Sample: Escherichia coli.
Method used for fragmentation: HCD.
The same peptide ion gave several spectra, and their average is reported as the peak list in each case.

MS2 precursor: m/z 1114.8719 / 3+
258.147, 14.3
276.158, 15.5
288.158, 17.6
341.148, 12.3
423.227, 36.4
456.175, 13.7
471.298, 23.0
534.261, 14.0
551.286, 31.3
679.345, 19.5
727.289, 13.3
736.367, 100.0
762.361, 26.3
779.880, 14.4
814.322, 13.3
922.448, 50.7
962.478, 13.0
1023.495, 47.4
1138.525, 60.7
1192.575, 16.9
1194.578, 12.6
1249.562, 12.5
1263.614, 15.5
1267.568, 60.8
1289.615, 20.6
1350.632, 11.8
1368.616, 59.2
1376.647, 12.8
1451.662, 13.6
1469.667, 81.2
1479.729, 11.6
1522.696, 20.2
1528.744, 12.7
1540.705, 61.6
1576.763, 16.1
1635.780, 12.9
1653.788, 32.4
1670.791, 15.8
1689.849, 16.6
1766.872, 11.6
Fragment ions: {"y2+ +EK": 276.158, "y3+ +F": 423.227, "y4+ +Q": 551.286, "y5+ +Q": 679.345, "y6+ +G": 736.367, "y7+ +W": 922.448, "y8+ +T": 1023.495, "y9+ +D": 1138.525, "y10+ +E": 1267.568, "y11+ +T": 1368.616, "y12+ +T": 1469.667, "y13+ +A": 1540.705, "y14+ +L": 1653.788, "y15+ +I": 1766.872, "b3+ +SIS": 288.158, "b12+": 1289.615, "b15+ +TSV": 1576.763, "b16+ +I": 1689.849, "y2-H2O+": 258.147, "y4-NH3+": 534.261, "y10-H2O+": 1249.562, "y12-H2O+": 1451.662, "y13-H2O+": 1522.696, "y14-H2O+": 1635.780, "b15-H2O++": 779.880, "internal PNE": 341.148, "internal PNED": 456.175}
Sequence: SISPNEDEAAKFTSVILATTEDTWGQQFEK - confident, 99%
Calculated monoisotopic mass: 3341.5939 Da; Explained intensity: 81%; Bonds covered: 16 of 29; Species: Escherichia coli; Stretches of unproven order: S1-S3, P4-F12, T13-V15, E29-K30